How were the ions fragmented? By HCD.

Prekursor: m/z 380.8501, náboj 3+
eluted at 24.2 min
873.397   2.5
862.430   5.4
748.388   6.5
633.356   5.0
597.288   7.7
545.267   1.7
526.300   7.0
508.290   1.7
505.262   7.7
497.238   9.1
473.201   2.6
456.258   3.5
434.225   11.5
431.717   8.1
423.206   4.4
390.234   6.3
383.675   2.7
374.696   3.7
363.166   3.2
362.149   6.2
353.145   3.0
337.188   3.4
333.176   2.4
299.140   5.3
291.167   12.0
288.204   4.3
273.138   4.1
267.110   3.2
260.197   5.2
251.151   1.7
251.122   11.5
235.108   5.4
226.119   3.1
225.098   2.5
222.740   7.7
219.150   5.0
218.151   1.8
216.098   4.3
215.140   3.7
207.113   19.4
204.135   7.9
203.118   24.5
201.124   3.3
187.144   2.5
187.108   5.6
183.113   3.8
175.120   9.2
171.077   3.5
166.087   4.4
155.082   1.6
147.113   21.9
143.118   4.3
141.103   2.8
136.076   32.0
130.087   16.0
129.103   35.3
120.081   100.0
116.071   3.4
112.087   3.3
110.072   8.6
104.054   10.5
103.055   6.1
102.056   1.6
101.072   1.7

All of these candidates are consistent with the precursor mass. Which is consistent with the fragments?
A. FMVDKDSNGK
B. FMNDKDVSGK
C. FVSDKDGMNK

B

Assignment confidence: confident, 99%
Matched peaks:
ion	m/z
imm(M)	104.054
imm(F)	120.081
y1-H2O	129.103
y1-NH3	130.087
y1	147.113
y2-NH3	187.108
y2	204.135
a2	251.122
y3	291.167
y7++	374.696
y4	390.234
y8-NH3++	423.206
y8++	431.717
internal NDKD	473.201
y9++	497.238
y5	505.262
y6	633.356
y7	748.388
y8	862.430